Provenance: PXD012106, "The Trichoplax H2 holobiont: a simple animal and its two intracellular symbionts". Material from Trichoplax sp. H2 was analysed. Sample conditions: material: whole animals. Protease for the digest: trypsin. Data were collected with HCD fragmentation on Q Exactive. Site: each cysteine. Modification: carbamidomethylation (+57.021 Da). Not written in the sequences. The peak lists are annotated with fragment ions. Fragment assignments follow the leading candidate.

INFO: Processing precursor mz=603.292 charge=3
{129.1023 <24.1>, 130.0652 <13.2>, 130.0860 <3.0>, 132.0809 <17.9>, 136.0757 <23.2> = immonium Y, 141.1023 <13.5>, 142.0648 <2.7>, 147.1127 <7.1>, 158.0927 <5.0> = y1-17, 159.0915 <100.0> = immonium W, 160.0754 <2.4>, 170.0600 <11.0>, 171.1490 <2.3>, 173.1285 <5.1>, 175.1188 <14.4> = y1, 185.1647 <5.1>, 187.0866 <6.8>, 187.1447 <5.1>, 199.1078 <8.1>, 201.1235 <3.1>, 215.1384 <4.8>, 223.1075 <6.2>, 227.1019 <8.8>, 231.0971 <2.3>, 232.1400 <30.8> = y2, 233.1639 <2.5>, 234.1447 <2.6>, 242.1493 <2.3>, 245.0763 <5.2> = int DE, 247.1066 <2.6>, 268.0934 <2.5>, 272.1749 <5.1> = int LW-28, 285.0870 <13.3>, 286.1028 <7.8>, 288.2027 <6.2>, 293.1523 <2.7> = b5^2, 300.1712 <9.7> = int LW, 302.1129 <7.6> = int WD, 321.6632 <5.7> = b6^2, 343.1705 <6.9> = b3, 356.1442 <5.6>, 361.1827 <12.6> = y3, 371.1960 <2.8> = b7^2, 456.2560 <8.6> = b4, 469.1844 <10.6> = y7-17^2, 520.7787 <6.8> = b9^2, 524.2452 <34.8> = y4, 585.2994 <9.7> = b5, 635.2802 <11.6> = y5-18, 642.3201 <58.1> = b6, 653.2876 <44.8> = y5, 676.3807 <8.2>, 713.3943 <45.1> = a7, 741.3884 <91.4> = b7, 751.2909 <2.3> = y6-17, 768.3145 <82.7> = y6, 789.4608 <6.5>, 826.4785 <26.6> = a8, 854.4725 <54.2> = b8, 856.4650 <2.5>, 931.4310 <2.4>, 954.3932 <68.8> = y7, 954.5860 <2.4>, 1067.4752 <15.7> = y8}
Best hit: RDAIEGVLWDEYEGR
Confidence: high
Modifications: none
Chemical formula: C79H118N22O27
Monoisotopic mass: 1806.8537 Da
Explained intensity: 78%
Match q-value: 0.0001
Measured neutral mass: 1806.854 Da